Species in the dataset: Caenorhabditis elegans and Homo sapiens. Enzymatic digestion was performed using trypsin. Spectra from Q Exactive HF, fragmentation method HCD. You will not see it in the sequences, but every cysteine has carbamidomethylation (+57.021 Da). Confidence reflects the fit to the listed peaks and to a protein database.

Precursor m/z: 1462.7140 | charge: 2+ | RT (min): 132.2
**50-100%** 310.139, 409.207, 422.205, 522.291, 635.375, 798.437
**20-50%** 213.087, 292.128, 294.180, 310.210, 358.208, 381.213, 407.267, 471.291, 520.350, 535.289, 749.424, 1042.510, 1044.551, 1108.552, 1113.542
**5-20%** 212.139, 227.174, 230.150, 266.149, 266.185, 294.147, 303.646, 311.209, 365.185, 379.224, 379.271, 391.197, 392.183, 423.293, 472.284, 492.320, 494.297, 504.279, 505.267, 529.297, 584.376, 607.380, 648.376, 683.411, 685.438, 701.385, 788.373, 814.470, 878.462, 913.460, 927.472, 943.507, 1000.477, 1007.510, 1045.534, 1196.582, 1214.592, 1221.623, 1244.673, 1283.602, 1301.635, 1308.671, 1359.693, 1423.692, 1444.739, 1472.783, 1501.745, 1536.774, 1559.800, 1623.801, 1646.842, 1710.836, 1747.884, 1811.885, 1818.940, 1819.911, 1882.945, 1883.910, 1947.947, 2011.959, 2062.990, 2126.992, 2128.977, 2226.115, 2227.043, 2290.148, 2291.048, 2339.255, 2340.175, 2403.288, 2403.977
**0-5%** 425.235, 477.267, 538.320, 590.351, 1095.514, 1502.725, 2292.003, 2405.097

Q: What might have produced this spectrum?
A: DPPVILYDEATSSLDSITEETILGAM[+15.9949]K
Estimated confidence: firm, 99%

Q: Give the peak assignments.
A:
* 213.087 = b2
* 227.174 = int IL
* 230.150 = y2-CH4SO
* 292.128 = b3-H2O
* 294.147 = y2
* 294.180 = int PPV
* 310.139 = b3
* 310.210 = int PVI
* 358.208 = y4-CH4SO
* 365.185 = y3
* 381.213 = a4
* 391.197 = b4-H2O
* 392.183 = int LYD
* 407.267 = int PPVI
* 409.207 = b4
* 422.205 = y4
* 423.293 = int PVIL
* 471.291 = y5-CH4SO
* 494.297 = a5
* 504.279 = b5-H2O
* 505.267 = int ILYD
* 520.350 = int PPVIL
* 522.291 = b5
* 535.289 = y5
* 584.376 = y6-CH4SO
* 607.380 = a6
* 635.375 = b6
* 648.376 = y6
* 683.411 = int PPVILY
* 701.385 = int PVILYD
* 749.424 = y7
* 798.437 = b7
* 878.462 = y8
* 913.460 = b8
* 943.507 = y9-CH4SO
* 1007.510 = y9
* 1042.510 = b9
* 1044.551 = y10-CH4SO
* 1108.552 = y10
* 1113.542 = b10
* 1196.582 = b11-H2O
* 1214.592 = b11
* 1221.623 = y11
* 1244.673 = y12-CH4SO
* 1283.602 = b12-H2O
* 1301.635 = b12
* 1308.671 = y12
* 1359.693 = y13-CH4SO
* 1423.692 = y13
* 1472.783 = y14-CH4SO
* 1501.745 = b14
* 1536.774 = y14
* 1623.801 = y15
* 1646.842 = y16-CH4SO
* 1710.836 = y16
* 1747.884 = y17-CH4SO
* 1811.885 = y17
* 1882.945 = y18
* 2011.959 = y19
* 2062.990 = y20-CH4SO
* 2126.992 = y20

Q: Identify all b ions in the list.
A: b2, b3, b4, b5, b6, b7, b8, b9, b10, b11, b12 and b14.